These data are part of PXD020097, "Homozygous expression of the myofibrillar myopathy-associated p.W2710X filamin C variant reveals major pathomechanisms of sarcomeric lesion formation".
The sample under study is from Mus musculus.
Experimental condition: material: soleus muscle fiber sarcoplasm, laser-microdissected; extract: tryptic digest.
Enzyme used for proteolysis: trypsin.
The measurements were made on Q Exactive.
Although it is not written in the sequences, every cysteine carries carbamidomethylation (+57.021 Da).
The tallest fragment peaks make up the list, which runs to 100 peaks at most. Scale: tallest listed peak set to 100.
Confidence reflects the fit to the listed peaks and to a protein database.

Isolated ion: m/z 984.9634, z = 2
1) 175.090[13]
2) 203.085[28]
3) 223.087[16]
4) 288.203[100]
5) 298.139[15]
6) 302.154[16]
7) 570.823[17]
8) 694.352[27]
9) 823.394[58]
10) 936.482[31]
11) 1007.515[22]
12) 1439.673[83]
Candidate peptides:
1. MAVDISESEAIESGFDIR, 0.90
PTMs: none
Theoretical neutral mass: 1967.9146 Da
Matched intensity: 89%
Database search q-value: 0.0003
Taxon: Mus musculus
Peak labels: 175.090 (a2), 203.085 (b2), 288.203 (y2), 302.154 (b3), 694.352 (y6), 823.394 (y7), 936.482 (y8), 1007.515 (y9), 1439.673 (y13)